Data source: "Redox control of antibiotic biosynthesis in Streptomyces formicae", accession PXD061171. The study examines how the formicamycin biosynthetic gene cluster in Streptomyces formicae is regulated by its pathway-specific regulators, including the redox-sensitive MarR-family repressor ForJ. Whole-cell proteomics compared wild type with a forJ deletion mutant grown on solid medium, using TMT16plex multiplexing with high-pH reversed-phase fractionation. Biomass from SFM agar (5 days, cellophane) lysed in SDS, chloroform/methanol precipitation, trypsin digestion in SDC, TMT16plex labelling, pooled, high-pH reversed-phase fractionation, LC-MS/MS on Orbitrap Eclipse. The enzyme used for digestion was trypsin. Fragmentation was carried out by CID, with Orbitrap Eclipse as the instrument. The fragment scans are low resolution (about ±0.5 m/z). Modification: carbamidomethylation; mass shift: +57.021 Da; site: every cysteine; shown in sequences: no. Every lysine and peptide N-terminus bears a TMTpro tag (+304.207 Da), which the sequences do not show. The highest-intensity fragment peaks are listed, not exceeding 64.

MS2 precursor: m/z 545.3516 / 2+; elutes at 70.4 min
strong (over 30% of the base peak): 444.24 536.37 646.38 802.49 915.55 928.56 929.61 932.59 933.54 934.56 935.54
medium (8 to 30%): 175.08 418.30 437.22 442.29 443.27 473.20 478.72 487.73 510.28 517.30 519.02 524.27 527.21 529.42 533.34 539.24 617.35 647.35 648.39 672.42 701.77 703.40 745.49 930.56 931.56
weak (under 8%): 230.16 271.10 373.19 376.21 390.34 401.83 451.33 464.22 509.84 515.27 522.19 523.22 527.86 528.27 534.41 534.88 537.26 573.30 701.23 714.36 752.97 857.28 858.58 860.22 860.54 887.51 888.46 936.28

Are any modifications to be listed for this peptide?
No modifications to list.

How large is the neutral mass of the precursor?
It comes to 1088.689 Da, via (m/z − 1.00728) × 2.

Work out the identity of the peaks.
ion	m/z
b3	646.38
y4	444.24
precursor-18^2+	536.37
b5	802.49
b6	915.55
b3 isotope	647.35
b1	418.30
y6	672.42
b4	703.40
b2	517.30
y1	175.08
y2-17	271.10
y5	573.30
a1	390.34

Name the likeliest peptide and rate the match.
LVEGVLR (fairly confident)

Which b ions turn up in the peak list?
b1, b2, b3, b4, b5 and b6.

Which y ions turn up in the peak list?
y1, y4, y5 and y6.